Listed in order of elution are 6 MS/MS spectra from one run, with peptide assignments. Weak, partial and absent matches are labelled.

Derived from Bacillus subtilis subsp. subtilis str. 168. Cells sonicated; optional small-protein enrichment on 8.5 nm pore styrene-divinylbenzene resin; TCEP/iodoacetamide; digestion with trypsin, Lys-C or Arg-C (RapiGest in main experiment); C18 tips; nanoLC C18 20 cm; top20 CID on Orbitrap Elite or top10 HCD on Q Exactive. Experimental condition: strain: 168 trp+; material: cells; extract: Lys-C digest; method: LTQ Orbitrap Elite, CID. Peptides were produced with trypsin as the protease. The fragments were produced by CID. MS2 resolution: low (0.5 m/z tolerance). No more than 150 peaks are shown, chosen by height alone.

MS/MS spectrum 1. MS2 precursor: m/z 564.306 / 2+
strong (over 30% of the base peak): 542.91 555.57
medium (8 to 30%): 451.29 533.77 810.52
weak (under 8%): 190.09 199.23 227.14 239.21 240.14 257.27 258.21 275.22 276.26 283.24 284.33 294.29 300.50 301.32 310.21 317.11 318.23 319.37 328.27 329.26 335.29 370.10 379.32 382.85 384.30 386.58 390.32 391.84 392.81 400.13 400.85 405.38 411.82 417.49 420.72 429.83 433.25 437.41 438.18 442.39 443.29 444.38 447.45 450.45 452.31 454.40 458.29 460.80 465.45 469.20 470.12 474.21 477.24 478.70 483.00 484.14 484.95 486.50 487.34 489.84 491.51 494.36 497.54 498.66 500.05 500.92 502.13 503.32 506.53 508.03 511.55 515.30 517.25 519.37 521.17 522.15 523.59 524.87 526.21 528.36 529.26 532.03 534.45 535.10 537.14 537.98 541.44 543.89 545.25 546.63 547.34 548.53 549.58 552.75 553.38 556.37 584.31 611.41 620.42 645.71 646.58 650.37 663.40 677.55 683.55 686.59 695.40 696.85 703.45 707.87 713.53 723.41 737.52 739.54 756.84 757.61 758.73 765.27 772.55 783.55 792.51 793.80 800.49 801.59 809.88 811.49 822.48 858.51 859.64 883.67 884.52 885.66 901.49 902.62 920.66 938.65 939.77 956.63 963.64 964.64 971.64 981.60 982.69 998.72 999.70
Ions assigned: 318.23 y2 +K[Carbamyl]K, 663.40 y5 +TED, 800.49 y6 +H, 901.49 y7 +T, 451.29 y7^2, 810.52 b7, 442.39 y7-18^2, 555.57 p-18^2, 801.59 y6 M+1, 811.49 b7 M+1, 902.62 y7 M+1
Sequence: ILTHTEDK[Carbamyl]K (80%); else ILTHTEDKK[Carbamyl] (10%)
Source protein: ATP-dependent Clp protease proteolytic subunit (clpP, P80244)

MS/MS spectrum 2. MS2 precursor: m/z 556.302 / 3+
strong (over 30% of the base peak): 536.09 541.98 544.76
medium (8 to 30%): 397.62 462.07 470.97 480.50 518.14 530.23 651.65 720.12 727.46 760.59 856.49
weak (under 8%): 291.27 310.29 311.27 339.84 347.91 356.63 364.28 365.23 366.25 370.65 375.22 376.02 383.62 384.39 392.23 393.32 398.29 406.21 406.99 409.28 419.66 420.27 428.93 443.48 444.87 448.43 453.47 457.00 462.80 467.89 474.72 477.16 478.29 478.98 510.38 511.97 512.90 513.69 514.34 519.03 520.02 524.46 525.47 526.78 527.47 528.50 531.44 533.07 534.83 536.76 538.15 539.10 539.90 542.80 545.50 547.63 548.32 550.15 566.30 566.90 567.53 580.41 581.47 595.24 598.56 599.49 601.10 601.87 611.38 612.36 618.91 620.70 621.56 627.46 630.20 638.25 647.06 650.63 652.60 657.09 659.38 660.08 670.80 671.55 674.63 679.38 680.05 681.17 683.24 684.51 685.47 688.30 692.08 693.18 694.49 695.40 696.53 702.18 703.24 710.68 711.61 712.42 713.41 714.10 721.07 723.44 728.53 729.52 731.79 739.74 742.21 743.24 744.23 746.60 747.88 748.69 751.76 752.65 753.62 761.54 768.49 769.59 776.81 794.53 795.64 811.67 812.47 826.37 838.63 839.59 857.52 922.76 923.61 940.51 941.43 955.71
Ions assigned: 310.29 y2 +YK, 409.28 y3 +V, 727.46 y5 +FK[Carbamyl], 856.49 y6 +E, 398.29 b3 +QLR, 712.42 b6 +EAN, 470.97 b8^2 +VE, 544.76 b9^2 +F, 462.07 b8-18^2, 397.62 b7-18^2 or b7-17^2, 728.53 y5 M+1, 857.52 y6 M+1
Sequence: QLREANVEFK[Carbamyl]VYK (90%)
Elemental formula: C75H119N21O22; Monoisotopic mass: 1665.8839 Da; Intensity explained: 22%; Source protein: Large ribosomal subunit protein uL10 (rplJ, P42923); Order not shown by the fragments: Q1-R3, E4-N6, Y12-K13

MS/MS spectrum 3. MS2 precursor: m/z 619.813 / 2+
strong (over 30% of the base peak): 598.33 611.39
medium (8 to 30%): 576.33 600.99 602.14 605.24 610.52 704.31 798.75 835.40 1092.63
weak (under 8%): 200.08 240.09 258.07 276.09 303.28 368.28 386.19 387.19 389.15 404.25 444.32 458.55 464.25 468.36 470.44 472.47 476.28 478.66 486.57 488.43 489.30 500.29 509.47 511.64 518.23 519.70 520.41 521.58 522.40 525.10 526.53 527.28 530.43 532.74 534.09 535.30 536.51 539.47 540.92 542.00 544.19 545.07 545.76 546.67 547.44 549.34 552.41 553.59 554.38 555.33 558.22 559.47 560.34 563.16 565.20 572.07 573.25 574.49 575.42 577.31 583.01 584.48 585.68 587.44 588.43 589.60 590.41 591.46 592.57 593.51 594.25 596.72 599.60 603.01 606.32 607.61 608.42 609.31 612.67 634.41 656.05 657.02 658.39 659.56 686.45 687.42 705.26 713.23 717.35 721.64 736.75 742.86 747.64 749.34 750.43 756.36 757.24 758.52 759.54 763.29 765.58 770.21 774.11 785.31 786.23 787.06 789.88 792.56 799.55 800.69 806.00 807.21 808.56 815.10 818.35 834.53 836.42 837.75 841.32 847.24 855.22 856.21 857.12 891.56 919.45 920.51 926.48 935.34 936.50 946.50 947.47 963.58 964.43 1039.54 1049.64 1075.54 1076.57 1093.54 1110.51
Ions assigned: 276.09 y2 +EK, 535.30 y4 +MQ, 634.41 y5 +V, 763.29 y6 +E, 605.24 b4, 704.31 b5 +V, 835.40 b6 +M, 963.58 b7 +Q, 1092.63 b8 +E, 386.19 y3-18, 387.19 y3-17, 588.43 b4-17, 686.45 b5-18, 687.42 b5-17, 818.35 b6-17, 946.50 b7-17, 1075.54 b8-17, 610.52 p-18^2, 606.32 b4 M+1, 705.26 b5 M+1, 836.42 b6 M+1, 947.47 b7-17 M+1, 964.43 b7 M+1, 1076.57 b8-17 M+1, 1093.54 b8 M+1
Sequence: [Carbamyl]-RLYEVMQEK (85%)
Elemental formula: C53H87N15O17S; Monoisotopic mass: 1237.6125 Da; Intensity explained: 24%; Source protein: Uncharacterized ABC transporter ATP-binding protein YkpA (ykpA, O31716); Order not shown by the fragments: R1-Y3

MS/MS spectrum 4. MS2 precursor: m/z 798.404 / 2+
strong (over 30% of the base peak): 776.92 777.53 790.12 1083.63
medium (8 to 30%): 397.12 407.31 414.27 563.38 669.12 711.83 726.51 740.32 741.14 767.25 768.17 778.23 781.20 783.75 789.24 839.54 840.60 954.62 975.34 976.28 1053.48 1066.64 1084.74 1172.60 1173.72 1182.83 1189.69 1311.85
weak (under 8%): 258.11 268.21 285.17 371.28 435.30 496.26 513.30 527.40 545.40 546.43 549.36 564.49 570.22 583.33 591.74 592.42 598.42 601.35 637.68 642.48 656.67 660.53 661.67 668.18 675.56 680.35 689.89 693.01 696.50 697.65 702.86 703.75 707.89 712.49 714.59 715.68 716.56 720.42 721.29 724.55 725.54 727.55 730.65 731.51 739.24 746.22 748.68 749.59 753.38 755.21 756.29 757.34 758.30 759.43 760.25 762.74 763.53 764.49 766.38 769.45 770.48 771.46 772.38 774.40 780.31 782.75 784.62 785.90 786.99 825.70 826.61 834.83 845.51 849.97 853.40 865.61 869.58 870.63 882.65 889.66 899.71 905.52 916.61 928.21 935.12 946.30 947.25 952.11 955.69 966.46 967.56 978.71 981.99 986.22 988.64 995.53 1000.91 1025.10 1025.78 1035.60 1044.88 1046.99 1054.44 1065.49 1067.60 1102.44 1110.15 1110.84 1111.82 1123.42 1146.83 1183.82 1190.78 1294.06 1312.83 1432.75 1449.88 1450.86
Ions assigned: 407.31 y3 +PYK, 563.38 y4 +R, 726.51 y5 +Y, 839.54 y6 +L, 954.62 y7 +D, 1083.63 y8 +E, 1182.83 y9 +V, 1311.85 y10 +E, 285.17 b2 +[Carbamyl]-LQ, 414.27 b3 +E, 513.30 b4 +V, 642.48 b5 +E, 757.34 b6 +D, 1189.69 b9 +LYR, 545.40 y4-18, 1066.64 y8-17, 268.21 b2-17, 397.12 b3-17, 496.26 b4-17, 740.32 b6-17, 1172.60 b9-17, 1432.75 b11-17, 789.24 p-18^2, 564.49 y4 M+1, 727.55 y5 M+1, 758.30 b6 M+1, 840.60 y6 M+1, 955.69 y7 M+1, 1067.60 y8-17 M+1, 1084.74 y8 M+1, 1173.72 b9-17 M+1, 1183.82 y9 M+1, 1190.78 b9 M+1, 1312.83 y10 M+1
Sequence: [Carbamyl]-LQEVEDLYRPYK (90%)
Elemental formula: C72H110N18O23; Monoisotopic mass: 1594.7991 Da; Intensity explained: 33%; Source protein: Uncharacterized protein YdcI (ydcI, O31489); Order not shown by the fragments: L1-Q2, P10-K12

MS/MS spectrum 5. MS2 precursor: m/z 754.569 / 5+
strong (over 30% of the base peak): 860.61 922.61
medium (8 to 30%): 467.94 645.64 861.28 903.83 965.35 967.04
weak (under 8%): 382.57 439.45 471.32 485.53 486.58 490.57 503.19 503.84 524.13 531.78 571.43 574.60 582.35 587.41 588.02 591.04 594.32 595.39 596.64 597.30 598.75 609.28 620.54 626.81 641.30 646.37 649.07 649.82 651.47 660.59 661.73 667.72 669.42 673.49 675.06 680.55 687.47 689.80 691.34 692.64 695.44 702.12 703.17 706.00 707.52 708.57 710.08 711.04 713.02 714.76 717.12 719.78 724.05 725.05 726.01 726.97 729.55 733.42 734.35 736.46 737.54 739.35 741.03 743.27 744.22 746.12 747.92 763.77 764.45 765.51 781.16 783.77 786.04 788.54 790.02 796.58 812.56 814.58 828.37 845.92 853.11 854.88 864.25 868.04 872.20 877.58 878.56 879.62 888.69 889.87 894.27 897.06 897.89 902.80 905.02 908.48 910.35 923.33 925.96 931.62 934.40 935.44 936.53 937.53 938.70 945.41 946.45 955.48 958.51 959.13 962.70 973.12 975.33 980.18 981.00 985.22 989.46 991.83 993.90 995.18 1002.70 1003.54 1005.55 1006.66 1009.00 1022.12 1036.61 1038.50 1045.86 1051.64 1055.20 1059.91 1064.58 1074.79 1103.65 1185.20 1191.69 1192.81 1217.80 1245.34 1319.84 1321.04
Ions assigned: 707.52 b7, 764.45 b8 +G, 877.58 b9 +L, 467.94 b10^2 +G, 708.57 b7 M+1, 765.51 b8 M+1, 878.56 b9 M+1
Sequence: [Carbamyl]-AAGHDVIGLGAGEPDFNTPQHIIDAAVRSMNEGHTK (30%)

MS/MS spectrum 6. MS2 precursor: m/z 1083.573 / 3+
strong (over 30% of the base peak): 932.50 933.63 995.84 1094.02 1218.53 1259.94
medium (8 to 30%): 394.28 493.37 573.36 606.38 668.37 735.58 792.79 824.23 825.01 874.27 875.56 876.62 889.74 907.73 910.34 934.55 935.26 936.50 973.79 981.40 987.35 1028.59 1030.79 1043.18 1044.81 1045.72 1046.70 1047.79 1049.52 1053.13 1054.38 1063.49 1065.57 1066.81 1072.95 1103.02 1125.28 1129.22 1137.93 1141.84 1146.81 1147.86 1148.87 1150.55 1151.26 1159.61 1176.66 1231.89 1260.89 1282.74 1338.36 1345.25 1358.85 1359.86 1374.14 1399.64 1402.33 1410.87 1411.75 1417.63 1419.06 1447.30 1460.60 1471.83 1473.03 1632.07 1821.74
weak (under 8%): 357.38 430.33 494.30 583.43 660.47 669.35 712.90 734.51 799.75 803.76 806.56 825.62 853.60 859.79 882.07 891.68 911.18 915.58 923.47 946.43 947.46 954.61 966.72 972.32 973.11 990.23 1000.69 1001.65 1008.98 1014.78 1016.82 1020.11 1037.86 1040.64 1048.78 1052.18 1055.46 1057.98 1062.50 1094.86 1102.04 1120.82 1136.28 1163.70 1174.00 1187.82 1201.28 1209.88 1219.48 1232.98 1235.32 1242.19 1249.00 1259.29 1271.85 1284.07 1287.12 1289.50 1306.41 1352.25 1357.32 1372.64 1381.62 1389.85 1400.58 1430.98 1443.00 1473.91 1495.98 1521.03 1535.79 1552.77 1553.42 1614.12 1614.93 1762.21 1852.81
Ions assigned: 430.33 y4, 660.47 y6 +MV, 875.56 y8 +SQ, 932.50 y9 +G, 1045.72 y10 +L, 1146.81 y11 +T, 1259.94 y12 +L, 1358.85 y13 +V, 1471.83 y14 +L, 1125.28 y21^2, 1218.53 y23^2 +GE, 357.38 b3 +[Carbamyl]-EAI, 573.36 b5 +DT, 1000.69 b9, 825.01 b15^2, 889.74 b16^2 +E, 995.84 b18^2 +LV, 1052.18 b19^2 +L, 1103.02 b20^2 +T, 735.58 b20^3, 1187.82 b22^2 +LG, 907.73 b25^3 +SQM, 973.79 b27^3 +VV, 915.58 y9-17, 1028.59 y10-17, 668.37 b6-18, 853.60 b8-18, 1040.64 b10-17, 1043.18 b19-18^2, 1094.02 b20-18^2 or b20-17^2, 669.35 b6-18 M+1, 876.62 y8 M+1, 933.63 y9 M+1, 1001.65 b9 M+1, 1147.86 y11 M+1, 1260.89 y12 M+1, 1359.86 y13 M+1
Sequence: [Carbamyl]-EAIDTLKGEGPEDLHELVLTLGSQMVVLAK (60%); else EAIDTLK[Carbamyl]GEGPEDLHELVLTLGSQMVVLAK (5%)